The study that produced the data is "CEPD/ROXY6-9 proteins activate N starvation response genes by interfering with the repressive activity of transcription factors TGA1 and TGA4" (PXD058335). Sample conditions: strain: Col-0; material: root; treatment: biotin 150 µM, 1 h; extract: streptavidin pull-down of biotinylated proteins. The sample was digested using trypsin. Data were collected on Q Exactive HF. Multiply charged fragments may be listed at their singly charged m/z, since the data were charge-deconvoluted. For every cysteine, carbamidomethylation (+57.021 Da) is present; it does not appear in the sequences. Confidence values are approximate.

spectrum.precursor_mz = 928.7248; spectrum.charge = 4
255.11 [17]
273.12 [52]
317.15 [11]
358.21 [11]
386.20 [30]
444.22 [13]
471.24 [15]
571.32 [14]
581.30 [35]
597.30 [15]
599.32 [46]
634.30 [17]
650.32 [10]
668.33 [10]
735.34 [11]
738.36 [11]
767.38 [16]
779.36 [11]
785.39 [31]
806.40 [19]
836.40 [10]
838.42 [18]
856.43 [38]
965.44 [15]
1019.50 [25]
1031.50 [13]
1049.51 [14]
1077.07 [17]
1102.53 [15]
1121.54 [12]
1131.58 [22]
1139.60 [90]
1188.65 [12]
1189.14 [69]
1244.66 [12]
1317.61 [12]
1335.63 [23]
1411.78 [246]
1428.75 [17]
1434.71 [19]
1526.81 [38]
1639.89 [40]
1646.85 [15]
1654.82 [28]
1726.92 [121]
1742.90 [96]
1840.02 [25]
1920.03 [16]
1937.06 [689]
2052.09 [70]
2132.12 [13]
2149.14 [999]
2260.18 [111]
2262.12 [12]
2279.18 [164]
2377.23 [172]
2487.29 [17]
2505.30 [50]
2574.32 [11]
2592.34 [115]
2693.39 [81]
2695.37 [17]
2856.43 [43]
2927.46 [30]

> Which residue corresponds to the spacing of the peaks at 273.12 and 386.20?
Subtraction gives 113.08, which matches the residue mass of leucine or isoleucine (L/I) (113.08).

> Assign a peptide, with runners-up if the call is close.
- GSQIGGVWAYTSQVEPDPLSLDPTRPVVHSSLYR - 99%

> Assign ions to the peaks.
2149.14 y19 | 1937.06 y17 | 1411.78 y12 | 2377.23 y21 | 1726.92 y15 | 2592.34 y23 | 2260.18 y20-H2O | 1139.60 y20^2 | 2693.39 y24 | 2052.09 y18 | 1189.14 y21^2 | 273.12 b3 | 2505.30 y22 | 599.32 b7 | 2856.43 y25 | 1639.89 y14 | 1526.81 y13 | 856.43 b9 | 581.30 b7-H2O | 785.39 b8 | 2927.46 y26 | 386.20 b4 | 1654.82 y30-H2O^2 | 1019.50 b10 | 1840.02 y16 | 1335.63 b13 | 1434.71 b14 | 838.42 b9-H2O | 2487.29 y22-H2O | 1428.75 y25^2 | 255.11 b3-H2O | 767.38 b8-H2O | 1920.03 y17-NH3 | 1102.53 b11-H2O | 571.32 a7 | 2132.12 y19-NH3 | 1244.66 y22-NH3^2 | 1317.61 b13-H2O | 2574.32 y23-H2O | 358.21 a4 | 317.15 int TSQ

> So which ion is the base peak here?
m/z 2149.14 is identified as y19, representing the last 19 residues (PDPLSLDPTRPVVHSSLYR), charge 1+.

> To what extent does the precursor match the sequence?
The calculated value is m/z 928.7246, and the resulting error is +0.2 ppm.

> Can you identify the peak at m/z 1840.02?
Identity of m/z 1840.02: y16 - the last 16 residues (LSLDPTRPVVHSSLYR), charge 1+.